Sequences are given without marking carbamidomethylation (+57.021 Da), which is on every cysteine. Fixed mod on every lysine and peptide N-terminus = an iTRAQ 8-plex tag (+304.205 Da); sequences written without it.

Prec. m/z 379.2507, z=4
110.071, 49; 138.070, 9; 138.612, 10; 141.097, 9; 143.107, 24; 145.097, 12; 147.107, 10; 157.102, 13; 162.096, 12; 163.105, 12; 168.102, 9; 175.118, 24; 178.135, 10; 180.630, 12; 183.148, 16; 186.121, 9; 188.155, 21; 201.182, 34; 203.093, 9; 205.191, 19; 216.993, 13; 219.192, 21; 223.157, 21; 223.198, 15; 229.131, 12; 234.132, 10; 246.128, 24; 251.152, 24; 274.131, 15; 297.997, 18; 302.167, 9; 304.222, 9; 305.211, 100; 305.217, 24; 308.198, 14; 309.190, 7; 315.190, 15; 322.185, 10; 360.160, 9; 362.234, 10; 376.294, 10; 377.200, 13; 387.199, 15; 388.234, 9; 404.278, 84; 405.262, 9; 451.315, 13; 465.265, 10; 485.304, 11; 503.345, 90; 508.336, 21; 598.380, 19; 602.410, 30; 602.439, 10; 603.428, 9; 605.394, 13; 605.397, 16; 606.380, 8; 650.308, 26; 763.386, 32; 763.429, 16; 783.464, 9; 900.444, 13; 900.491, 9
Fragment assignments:
m/z 451.315: y1 +K
m/z 508.336: y2 +G
m/z 605.394: y3 +P
m/z 404.278: b1 +V
m/z 503.345: b2 +V
m/z 602.410: b3 +V
m/z 305.211: tag ion
Top candidate: VVVPPLPGK 99%
Taxon: Felis catus
Residues whose order the peaks leave open: P4-L6

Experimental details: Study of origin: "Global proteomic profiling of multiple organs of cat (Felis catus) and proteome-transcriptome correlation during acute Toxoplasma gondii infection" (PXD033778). The sample is from Felis catus. The sample: time: 7 days post-infection. The digest was prepared with trypsin. MS used: TripleTOF 5600.